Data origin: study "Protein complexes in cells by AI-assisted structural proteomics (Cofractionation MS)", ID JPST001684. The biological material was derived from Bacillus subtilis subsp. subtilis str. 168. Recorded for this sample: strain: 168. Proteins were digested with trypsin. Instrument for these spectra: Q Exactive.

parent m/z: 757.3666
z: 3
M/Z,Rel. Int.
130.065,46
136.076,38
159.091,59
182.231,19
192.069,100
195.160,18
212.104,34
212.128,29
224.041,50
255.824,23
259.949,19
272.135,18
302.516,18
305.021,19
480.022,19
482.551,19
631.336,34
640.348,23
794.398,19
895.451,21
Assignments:
136.08	Y immonium
159.09	W immonium
212.10	b4-NH3²⁺
272.14	b2
631.34	y6
640.35	b6
794.40	y7
895.45	y8
Proposed sequence: DRPAVTYNGQSWTYGELNAK, highly likely, 90%
PTMs: none
Chemical formula: C100H148N28O33
Calculated monoisotopic mass: 2269.0764 Da
Precursor error: +0.7 ppm
Precursor neutral mass: 2269.078 Da